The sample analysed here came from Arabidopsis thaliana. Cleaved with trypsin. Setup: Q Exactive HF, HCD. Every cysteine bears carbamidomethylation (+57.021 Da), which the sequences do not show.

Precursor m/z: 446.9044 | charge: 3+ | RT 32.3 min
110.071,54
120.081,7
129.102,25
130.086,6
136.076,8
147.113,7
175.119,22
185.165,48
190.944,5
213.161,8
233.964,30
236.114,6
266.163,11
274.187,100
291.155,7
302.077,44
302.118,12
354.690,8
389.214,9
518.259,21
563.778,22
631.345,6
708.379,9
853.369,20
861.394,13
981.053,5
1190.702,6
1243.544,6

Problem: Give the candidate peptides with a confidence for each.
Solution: {"LVHKDDIEDVR": "99%"}

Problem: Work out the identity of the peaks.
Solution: 110.071 Imm-H | 175.119 y1+ | 185.165 a2+ | 213.161 b2+ | 266.163 HK internal | 274.187 y2+ | 354.690 b6++ | 389.214 y3+ | 518.259 y4+ | 563.778 y9++ | 631.345 y5+ | 708.379 b6+ | 861.394 y7+

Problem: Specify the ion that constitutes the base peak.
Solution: The ion observed at m/z 274.187 is y2+. It represents the last 2 residues (VR), charge 1+.